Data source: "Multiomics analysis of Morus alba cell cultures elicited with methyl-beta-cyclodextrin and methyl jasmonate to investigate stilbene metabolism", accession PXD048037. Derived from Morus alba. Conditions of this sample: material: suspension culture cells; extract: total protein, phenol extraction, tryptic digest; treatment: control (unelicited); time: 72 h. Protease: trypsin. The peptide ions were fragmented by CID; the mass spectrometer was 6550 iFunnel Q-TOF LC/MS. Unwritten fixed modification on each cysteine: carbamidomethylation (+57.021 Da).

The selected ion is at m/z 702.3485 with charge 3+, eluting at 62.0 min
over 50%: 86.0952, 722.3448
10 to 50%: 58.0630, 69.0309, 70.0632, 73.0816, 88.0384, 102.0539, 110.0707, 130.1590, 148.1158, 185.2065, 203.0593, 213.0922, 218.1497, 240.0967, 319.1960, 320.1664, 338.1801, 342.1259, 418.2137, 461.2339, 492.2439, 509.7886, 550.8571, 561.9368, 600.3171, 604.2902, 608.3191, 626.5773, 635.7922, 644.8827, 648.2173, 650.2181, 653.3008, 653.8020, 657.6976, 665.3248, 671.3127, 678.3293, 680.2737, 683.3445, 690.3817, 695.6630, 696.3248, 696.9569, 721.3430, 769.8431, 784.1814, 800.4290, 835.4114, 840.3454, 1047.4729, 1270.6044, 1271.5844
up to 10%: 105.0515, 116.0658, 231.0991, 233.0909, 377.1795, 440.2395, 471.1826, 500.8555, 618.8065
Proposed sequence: TVHLSYVPDEEIGGFDGAAK (probable, 90%)
Formula: C94H141N23O32 | Monoisotopic mass: 2104.0113 Da | Bonds covered: 7 of 19 | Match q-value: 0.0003 | Neutral mass: 2104.024 Da | Residues the ladder does not order: T1-H3, L4-V7, P8-E11, G14-F15, D16-A18, A19-K20
Ions assigned: 218.1497 y2, 461.2339 y5, 665.3248 y7, 722.3448 y8, 418.2137 y9++, 653.3008 y13++, 338.1801 b3, 800.4290 b7, 683.3445 b6-H2O, 440.2395 b8-H2O++, 342.1259 int(PDE), 70.0632 P immonium, 86.0952 L/I immonium, 88.0384 D immonium, 102.0539 E immonium, 110.0707 H immonium, 653.8020 y13++ isotope